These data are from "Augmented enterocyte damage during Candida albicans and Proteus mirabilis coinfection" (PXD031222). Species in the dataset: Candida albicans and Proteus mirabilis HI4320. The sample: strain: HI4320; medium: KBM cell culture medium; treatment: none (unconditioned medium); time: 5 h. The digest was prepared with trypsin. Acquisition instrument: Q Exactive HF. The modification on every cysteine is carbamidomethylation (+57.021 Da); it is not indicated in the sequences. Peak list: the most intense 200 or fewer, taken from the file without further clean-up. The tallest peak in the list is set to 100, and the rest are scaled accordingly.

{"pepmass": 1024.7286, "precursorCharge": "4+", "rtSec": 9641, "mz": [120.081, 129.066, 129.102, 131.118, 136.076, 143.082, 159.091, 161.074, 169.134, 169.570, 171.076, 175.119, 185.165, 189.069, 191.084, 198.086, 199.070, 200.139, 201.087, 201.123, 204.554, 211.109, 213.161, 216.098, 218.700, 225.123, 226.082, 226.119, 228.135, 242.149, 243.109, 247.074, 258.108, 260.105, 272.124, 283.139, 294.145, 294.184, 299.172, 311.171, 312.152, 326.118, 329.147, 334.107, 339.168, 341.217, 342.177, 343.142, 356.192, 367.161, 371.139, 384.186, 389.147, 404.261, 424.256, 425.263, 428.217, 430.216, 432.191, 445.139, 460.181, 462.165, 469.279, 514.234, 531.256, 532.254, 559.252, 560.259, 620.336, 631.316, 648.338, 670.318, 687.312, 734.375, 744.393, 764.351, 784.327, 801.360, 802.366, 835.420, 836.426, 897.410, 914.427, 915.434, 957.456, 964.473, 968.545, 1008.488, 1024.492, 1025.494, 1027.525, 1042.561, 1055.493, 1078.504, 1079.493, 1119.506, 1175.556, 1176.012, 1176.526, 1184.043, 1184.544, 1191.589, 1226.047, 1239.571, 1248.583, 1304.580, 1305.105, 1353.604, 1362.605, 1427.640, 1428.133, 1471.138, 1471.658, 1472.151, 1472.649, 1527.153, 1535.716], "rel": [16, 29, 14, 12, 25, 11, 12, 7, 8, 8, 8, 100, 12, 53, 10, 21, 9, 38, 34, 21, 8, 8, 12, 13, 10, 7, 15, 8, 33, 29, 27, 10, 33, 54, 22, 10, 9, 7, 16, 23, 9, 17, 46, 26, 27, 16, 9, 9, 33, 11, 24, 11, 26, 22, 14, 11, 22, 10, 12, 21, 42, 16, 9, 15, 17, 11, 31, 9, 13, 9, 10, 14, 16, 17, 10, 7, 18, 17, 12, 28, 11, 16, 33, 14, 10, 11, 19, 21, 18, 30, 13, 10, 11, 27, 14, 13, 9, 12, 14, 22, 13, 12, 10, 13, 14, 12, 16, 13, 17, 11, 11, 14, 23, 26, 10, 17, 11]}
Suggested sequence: MGAEAVQNLLQSMDLEQECETLREELNETNSETKR
Confidence: 0.99
Mods: only the fixed ones
Elemental formula: C165H275N49O66S3
Monoisotopic mass: 4094.8831 Da
Precursor mass error: +0.5 ppm
Intensity explained: 48%
Bonds covered: 21 of 34
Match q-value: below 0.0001
Protein: DNA-directed RNA polymerase subunit beta' (rpoC, B4EYU8)
Observed mass: 4094.885 Da
Stretches of unproven order: M1-G2, M13-D14, L15-Q17, E18-E25, S31-E32, T33-K34
Marked peaks: y1 +R = 175.12, y3 +TK = 404.26, y5 +SE = 620.34, y6 +N = 734.38, y7 +T = 835.42, y8 +E = 964.47, y9 +N = 1078.50, y10 +L = 1191.59, y18++ = 1119.51, y21++ +LEQ = 1304.58, y23++ +MD = 1427.64, y24++ +S = 1471.14, b2 +MG = 189.07, b3 +A = 260.11, b4 +E = 389.15, b5 +A = 460.18, b6 +V = 559.25, b7 +Q = 687.31, b8 +N = 801.36, b9 +L = 914.43, b10 +L = 1027.53, y9-NH3++ = 531.26, y20-NH3++ = 1239.57, y22-NH3++ = 1353.60, b4-H2O = 371.14, b8-NH3 = 784.33, b9-NH3 = 897.41, b14-NH3 = 1471.66, a2 = 161.07, a5 = 432.19, GAE internal = 258.11, AEA internal = 272.12, AVQ internal = 299.17, GAEA internal = 329.15, SMD internal = 334.11, NLL internal = 341.22, VQN internal = 342.18, QNL internal = 356.19, QSMD internal = 462.17, b6 M+1 = 560.26, b8 M+1 = 802.37, y7 M+1 = 836.43, b9 M+1 = 915.43, y23++ M+1 = 1428.13, b14-NH3 M+1 = 1472.65